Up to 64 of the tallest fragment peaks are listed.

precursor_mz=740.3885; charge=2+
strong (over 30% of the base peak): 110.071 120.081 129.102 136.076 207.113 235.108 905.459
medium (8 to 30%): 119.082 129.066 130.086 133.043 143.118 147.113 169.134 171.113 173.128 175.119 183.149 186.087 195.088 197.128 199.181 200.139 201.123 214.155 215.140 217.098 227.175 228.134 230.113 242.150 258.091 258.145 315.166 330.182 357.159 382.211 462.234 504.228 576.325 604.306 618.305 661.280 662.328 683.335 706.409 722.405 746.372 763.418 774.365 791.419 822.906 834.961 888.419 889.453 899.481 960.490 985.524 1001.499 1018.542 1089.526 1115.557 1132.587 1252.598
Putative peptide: FSLNLNTNHGHIL
Chance of being right: 99%
PTMs: none
Elemental formula: C66H102N20O19
Matched intensity: 35%
Bond coverage: 7 of 12
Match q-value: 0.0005
Protein: Glucose-6-phosphate isomerase (GPI, Q3ZBD7)
Location: 40-52
Cleavage: one end was not made by the enzyme
Fragment assignments:
imm(F)	120.081
imm(H)	110.071
y8	905.459
b2	235.108
a2	207.113
y10	1132.587
y9	1018.542
b3-H2O	330.182
b2-H2O	217.098
y7	791.419
y5	576.325
b4	462.234
y2-H2O	227.175
internal SLN	315.166
y10-NH3	1115.557
b11^2	618.305

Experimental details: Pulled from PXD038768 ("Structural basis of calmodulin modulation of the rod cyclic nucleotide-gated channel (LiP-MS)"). Biological source: Bos taurus. Conditions of this sample: material: rod outer segment membranes. Digestion of the proteins employed trypsin. Instrument: Orbitrap Exploris 480; fragmentation: HCD.